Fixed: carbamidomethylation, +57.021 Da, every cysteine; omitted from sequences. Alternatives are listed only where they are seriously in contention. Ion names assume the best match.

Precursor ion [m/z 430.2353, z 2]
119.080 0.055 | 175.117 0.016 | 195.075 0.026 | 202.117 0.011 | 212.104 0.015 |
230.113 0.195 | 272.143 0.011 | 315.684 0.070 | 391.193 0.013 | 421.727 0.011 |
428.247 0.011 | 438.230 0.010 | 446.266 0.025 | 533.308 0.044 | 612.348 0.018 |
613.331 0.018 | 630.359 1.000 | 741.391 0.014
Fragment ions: 175.12 [y1 +R] | 446.27 [y4 +SAL] | 533.31 [y5 +S] | 630.36 [y6 +P] | 315.68 [y6^2+] | 230.11 [b2 +TQ] | 612.35 [y6-H2O] | 613.33 [y6-NH3] | 741.39 [y7-NH3] | 212.10 [b2-H2O] | 202.12 [a2] | 421.73 [p-NH3^2+]
Call: TQPSSALR (high, 99%)
Modifications: none
Elemental formula: C35H62N12O13
Theoretical neutral mass: 858.4559 Da
Mass error: +0.1 ppm
Share of listed intensity explained: 92%
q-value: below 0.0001
Taxon: Mus musculus
Neutral mass: 858.456 Da

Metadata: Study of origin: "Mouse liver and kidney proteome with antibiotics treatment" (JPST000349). Derived from Mus musculus. Sample conditions: material: kidney. Protease: trypsin. Source instrument: TripleTOF 5600.